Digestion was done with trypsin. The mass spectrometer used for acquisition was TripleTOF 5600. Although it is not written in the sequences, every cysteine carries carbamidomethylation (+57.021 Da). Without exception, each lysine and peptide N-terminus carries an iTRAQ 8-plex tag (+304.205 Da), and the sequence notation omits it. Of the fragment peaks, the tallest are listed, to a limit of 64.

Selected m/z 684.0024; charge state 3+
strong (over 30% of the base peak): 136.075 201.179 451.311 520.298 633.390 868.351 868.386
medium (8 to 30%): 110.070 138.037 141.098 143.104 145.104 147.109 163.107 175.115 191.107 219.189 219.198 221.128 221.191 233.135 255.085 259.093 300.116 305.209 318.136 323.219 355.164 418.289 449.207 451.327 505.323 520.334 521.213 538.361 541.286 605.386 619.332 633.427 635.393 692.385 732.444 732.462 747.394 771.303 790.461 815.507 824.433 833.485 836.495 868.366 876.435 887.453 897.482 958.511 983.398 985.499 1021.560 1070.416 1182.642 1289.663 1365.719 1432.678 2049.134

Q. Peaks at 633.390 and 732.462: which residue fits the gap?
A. Subtraction gives 99.072, which matches the residue mass of valine (V) (99.068).

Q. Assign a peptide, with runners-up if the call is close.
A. GTGLVTFSDPSYGECR 99%

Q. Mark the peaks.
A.
| m/z | ion |
|---|---|
| 633.39 | b4 |
| 520.30 | b3 |
| 136.08 | immonium Y |
| 521.21 | y4 |
| 732.46 | b5 |
| 1182.64 | b9 |
| 771.30 | y6 |
| 1070.42 | y9 |
| 815.51 | b6-H2O |
| 868.37 | y7 |
| 983.40 | y8 |

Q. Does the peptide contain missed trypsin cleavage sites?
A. No missed cleavages.

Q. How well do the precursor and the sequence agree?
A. The calculated m/z is 683.9999, so the error is +3.6 ppm.